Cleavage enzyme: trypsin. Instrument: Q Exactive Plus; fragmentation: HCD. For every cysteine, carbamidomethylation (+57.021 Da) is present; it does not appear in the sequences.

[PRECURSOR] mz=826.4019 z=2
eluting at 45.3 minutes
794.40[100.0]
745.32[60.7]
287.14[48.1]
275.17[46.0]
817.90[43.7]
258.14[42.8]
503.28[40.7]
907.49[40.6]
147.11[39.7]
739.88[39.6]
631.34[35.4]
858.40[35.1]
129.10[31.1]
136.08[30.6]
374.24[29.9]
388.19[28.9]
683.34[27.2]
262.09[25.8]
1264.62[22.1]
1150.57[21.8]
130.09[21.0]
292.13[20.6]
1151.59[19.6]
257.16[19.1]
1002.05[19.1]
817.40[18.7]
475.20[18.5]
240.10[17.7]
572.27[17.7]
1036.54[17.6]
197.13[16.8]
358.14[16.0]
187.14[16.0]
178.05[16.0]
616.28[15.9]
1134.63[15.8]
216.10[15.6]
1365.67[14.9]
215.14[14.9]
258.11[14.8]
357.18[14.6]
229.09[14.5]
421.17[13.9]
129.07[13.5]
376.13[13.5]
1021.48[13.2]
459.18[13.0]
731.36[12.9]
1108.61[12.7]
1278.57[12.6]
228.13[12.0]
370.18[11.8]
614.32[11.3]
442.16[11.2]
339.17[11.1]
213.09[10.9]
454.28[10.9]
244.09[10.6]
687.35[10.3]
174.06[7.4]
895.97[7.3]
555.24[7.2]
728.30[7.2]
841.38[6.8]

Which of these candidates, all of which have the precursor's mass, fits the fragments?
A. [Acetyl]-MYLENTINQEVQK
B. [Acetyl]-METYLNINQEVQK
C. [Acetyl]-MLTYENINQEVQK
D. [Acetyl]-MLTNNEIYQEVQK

Option D. The number of matched b and y ions is 9 for A, 9 for B, 14 for C and 20 for D.

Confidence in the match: 99%
What each peak is: 147.11 (y1) | 275.17 (y2) | 374.24 (y3) | 503.28 (y4) | 631.34 (y5) | 794.40 (y6) | 907.49 (y7) | 1036.54 (y8) | 1150.57 (y9) | 1264.62 (y10) | 1365.67 (y11) | 683.34 (y11(2+)) | 739.88 (y12(2+)) | 174.06 (b1) | 287.14 (b2) | 388.19 (b3) | 616.28 (b5) | 745.32 (b6) | 858.40 (b7) | 1278.57 (b10) | 129.10 (y1-H2O) | 130.09 (y1-NH3) | 257.16 (y2-H2O) | 258.14 (y2-NH3) | 614.32 (y5-NH3) | 731.36 (y12-NH3(2+)) | 370.18 (b3-H2O) | 728.30 (b6-NH3) | 841.38 (b7-NH3) | 817.40 (precursor-H2O(2+)) | 817.90 (precursor-NH3(2+)) | 187.14 (LT-CO internal) | 197.13 (LT-H2O internal) | 215.14 (LT internal) | 216.10 (TN internal) | 228.13 (VQ internal) | 229.09 (NN internal) | 240.10 (QE-H2O internal) | 244.09 (NE internal) | 258.11 (QE internal) | 292.13 (YQ internal) | 339.17 (NEI-H2O internal) | 357.18 (NEI internal) | 358.14 (NNE internal) | 421.17 (YQE internal) | 459.18 (TNNE internal) | 136.08 (imm(Y))